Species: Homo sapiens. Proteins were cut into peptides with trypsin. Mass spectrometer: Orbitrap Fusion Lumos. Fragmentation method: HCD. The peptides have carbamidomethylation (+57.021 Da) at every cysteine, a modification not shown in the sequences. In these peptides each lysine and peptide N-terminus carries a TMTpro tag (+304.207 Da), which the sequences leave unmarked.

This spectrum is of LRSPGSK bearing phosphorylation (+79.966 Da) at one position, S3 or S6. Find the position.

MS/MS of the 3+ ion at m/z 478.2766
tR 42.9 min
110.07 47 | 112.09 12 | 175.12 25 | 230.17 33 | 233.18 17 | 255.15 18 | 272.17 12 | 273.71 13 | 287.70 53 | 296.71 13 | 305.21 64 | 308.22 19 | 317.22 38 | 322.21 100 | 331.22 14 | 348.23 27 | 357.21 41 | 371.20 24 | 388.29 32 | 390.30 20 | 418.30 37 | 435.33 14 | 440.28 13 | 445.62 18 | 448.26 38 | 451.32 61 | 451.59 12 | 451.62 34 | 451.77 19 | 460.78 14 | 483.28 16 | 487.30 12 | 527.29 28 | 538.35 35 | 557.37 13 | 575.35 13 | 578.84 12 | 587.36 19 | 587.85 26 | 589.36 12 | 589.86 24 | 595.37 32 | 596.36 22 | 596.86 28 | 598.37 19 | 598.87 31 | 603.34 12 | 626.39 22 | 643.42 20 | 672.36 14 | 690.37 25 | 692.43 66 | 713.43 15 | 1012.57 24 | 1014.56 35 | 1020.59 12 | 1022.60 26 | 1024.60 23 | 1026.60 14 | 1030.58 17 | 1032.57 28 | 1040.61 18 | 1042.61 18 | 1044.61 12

Fits S3, not S6: y2 at 538.35, y3 at 595.37 and y4 at 692.43. Localized to S3: LRS[+79.9663]PGSK.

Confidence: confident, 99%
Assigned peaks: 451.32 y1; 538.35 y2; 595.37 y3; 692.43 y4; 418.30 b1; 287.70 b2^2; 371.20 b3^2; 557.37 b2-17; 643.42 b3-98; 322.21 b3-98^2; 390.30 a1; 445.62 precursor-98^3; 112.09 imm R-17; 305.21 intact tag